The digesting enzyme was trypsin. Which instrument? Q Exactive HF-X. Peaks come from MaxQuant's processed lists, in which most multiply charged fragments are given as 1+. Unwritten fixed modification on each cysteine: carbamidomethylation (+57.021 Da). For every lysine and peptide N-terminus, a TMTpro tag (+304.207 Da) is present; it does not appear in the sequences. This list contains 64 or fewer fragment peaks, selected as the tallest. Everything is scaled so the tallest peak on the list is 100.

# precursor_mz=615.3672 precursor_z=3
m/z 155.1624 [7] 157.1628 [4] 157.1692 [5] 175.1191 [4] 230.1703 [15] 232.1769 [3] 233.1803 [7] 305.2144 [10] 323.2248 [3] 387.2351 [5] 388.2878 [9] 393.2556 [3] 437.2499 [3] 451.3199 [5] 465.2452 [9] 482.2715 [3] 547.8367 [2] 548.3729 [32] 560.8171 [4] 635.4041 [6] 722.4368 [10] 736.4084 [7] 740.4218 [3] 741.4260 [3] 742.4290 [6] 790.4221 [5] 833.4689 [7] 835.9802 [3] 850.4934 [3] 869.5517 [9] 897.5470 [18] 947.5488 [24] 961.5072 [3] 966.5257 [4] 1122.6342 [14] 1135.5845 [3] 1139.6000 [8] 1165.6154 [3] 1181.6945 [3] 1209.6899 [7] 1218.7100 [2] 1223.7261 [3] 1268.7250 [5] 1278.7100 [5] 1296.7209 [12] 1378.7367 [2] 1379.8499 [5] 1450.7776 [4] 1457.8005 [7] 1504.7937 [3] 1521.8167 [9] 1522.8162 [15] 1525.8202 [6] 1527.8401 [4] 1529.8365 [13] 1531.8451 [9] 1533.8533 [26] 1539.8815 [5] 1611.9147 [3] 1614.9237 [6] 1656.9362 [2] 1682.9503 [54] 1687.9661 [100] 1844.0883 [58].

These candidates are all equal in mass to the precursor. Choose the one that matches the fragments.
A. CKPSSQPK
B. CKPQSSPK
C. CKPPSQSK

B fits best. Per candidate, the matched b and y ions number 8 for A, 11 for B and 6 for C.

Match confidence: 0.99
Explained peaks: intact tag (305.21), a1 (437.25), y1 (451.32), b1 (465.25), y2 (548.37), y3 (635.40), y4 (722.44), y5-NH3 (833.47), y5 (850.49), a2 (869.55), b2 (897.55), y6 (947.55), a5 (1181.69), b5 (1209.69), a6 (1268.73), b6-H2O (1278.71), b6 (1296.72), y7 (1379.85), precursor (1844.09)